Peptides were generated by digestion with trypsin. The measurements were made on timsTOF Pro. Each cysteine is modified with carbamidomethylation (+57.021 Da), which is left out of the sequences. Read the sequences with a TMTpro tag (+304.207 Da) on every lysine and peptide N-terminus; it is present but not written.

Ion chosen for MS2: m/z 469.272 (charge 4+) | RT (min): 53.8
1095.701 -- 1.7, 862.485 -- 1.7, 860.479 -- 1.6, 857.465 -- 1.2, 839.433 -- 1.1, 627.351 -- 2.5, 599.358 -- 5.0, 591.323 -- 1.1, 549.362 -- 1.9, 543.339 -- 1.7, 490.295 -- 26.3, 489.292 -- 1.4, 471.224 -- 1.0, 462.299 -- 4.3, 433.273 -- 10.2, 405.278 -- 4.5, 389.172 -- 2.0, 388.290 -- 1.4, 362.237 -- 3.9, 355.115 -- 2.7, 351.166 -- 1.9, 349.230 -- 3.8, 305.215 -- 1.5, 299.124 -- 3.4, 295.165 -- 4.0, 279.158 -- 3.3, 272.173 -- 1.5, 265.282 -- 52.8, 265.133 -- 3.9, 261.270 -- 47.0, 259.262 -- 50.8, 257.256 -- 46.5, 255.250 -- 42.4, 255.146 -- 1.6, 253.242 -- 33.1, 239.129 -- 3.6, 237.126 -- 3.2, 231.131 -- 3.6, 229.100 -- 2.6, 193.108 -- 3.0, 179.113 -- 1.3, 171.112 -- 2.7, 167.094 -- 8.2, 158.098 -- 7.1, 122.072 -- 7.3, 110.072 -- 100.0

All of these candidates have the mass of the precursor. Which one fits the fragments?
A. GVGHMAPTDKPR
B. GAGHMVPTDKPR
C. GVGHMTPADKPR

Candidate B.

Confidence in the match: firm
Fragment ions: y2 272.173 | b1 362.237 | b2 433.273 | b3 490.295 | b4 627.351 | b6 857.465 | y2-NH3 255.146 | a2 405.278 | a3 462.299 | a4 599.358 | imm H 110.072 | intact tag 305.215